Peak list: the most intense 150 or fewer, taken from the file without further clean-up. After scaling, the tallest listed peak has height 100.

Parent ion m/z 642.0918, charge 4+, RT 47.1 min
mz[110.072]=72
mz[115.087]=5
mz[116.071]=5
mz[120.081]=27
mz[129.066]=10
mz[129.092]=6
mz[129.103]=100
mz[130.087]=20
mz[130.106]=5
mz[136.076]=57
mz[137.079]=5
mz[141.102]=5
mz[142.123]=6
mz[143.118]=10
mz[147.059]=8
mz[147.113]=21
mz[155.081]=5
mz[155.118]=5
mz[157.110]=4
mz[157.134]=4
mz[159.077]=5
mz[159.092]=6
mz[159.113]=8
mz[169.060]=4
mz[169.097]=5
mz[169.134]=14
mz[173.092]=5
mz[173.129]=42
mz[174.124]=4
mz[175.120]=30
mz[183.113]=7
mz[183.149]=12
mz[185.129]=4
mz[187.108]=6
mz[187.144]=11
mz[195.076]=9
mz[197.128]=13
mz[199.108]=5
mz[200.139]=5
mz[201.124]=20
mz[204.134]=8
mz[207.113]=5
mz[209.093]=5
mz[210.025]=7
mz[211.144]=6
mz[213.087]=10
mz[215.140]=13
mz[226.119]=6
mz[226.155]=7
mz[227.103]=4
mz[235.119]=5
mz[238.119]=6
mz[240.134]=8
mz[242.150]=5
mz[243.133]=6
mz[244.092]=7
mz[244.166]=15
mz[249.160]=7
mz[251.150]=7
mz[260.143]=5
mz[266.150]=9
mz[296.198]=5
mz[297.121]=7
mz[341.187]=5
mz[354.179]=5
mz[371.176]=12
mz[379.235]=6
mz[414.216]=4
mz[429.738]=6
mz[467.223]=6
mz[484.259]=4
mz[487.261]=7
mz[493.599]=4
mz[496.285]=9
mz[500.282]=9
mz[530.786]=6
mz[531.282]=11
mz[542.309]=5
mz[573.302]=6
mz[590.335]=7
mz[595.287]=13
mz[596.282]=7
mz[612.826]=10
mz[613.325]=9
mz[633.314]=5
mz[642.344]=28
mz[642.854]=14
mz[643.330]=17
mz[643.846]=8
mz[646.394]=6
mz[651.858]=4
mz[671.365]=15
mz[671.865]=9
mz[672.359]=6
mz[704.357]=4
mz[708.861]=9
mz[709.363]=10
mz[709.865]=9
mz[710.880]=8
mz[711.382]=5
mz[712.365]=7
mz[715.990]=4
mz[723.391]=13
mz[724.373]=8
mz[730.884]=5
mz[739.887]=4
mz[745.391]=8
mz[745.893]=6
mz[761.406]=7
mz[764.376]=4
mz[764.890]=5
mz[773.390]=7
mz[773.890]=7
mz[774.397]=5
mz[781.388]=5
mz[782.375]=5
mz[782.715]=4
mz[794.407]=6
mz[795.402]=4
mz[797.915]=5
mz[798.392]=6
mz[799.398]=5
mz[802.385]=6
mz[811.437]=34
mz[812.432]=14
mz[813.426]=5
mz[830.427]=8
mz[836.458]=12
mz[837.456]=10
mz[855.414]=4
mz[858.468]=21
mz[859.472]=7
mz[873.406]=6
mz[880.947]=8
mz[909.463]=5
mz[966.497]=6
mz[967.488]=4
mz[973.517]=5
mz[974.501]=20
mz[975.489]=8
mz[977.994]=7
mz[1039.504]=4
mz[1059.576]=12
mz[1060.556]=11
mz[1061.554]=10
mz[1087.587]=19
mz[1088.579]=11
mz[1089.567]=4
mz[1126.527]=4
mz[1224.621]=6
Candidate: RPIELSDYIHPVC(pam)LPDKQTAAK [40%]
Fragment annotation:
ion	m/z
immonium H	110.07
y1-H2O	129.10
y1-NH3	130.09
y1-H2O 13C	130.11
immonium Y	136.08
immonium Y 13C	137.08
y1	147.11
b3-H2O(2+)	175.12
y4-NH3(2+)	187.11
y2-H2O	200.14
y2-NH3	201.12
b4-NH3(2+)	240.13
int PVC(pam)	371.18
int YIH	414.22
y8(2+)	429.74
int PVC(pam)L	484.26
y13(3+)	493.60
b4	496.29
y5-H2O	500.28
y14(3+)	531.28
y10(2+)	573.30
b10(2+)	612.83
b10(2+) 13C	613.33
y6	646.39
y12(2+)	671.37
y12(2+) 13C	671.87
b12(2+)	710.88
b12(2+) 13C	711.38
y13-H2O(2+)	730.88
y13(2+)	739.89
y7	761.41
b7-NH3	794.41
b13(2+)	797.92
b7	811.44
y8	858.47
y8 13C	859.47
b8	974.50
b9	1087.59
b10	1224.62

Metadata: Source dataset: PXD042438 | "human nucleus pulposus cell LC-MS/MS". Sampled organism(s): Homo sapiens. Experimental condition: material: nucleus pulposus cells; extract: co-immunoprecipitate, SDS-PAGE in-gel digest. Proteins were cut into peptides with trypsin. These are HCD spectra acquired on Q Exactive.